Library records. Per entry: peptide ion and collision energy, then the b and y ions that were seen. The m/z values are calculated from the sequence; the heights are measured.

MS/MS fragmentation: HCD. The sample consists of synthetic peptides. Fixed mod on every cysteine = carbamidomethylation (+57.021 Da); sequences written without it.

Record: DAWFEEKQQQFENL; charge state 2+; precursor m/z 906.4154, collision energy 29
132.102/10 [y1] 187.071/9 [b2] 246.145/58 [y2] 373.151/100 [b3] 375.187/13 [y3]
517.733/2 [b8++] 520.219/28 [b4] 522.256/11 [y4] 581.762/11 [b9++] 645.791/20 [b10++]
649.262/19 [b5] 719.325/13 [b11++] 720.344/4 [y11++] 778.304/16 [b6] 783.847/3 [b12++]
813.383/2 [y12++] 1034.458/28 [b8] 1162.516/32 [b9] 1163.569/20 [y9] 1290.575/14 [b10]
1292.612/13 [y10] 1439.680/7 [y11]

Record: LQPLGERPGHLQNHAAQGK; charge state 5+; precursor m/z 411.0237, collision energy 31
147.113/25 [y1] 204.134/27 [y2] 242.150/30 [b2] 306.167/11 [y6++] 332.193/7 [y3]
363.188/4 [y7++] 403.230/28 [y4] 427.217/3 [y8++] 471.920/4 [y13+++] 474.267/36 [y5]
483.759/12 [y9++] 514.934/5 [y14+++] 533.941/100 [y15+++] 543.296/5 [b10++] 552.289/7 [y10++]
571.636/92 [y16+++] 611.326/13 [y6] 629.326/7 [y12++] 725.369/11 [y7] 853.427/3 [y8]

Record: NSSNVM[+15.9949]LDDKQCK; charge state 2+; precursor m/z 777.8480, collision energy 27
147.113/6 [y1] 202.082/33 [b2] 307.143/40 [y2] 403.157/29 [b4] 435.202/12 [y3]
502.226/44 [b5] 563.297/51 [y4] 576.773/19 [y9++] 633.794/34 [y10++] 649.261/12 [b6]
677.310/100 [y11++] 678.324/31 [y5] 720.827/46 [y12++] 793.351/43 [y6] 877.372/9 [b8]
906.435/57 [y7] 992.399/22 [b9] 1053.470/87 [y8] 1120.494/7 [b10] 1152.539/37 [y9]
1248.552/9 [b11] 1266.582/11 [y10]

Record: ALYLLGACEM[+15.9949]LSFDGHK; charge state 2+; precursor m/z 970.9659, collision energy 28
147.113/9 [y1] 341.193/8 [y3] 348.192/100 [b3] 456.220/6 [y4] 461.276/85 [b4]
574.360/12 [b5] 603.289/11 [y5] 684.290/23 [y12++] 690.321/21 [y6] 702.419/7 [b7]
740.832/27 [y13++] 797.374/21 [y14++] 878.905/22 [y15++] 1239.513/32 [y10] 1310.550/12 [y11]
1367.572/87 [y12] 1480.656/29 [y13]

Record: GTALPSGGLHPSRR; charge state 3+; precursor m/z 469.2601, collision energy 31
159.076/3 [b2] 175.119/7 [y1] 230.114/5 [b3] 326.686/1 [y5++] 343.198/2 [b4]
440.249/3 [y8++] 440.250/3 [b5] 483.765/6 [y9++] 515.305/2 [y4] 532.291/100 [y10++]
588.833/9 [y11++] 624.352/16 [y12++]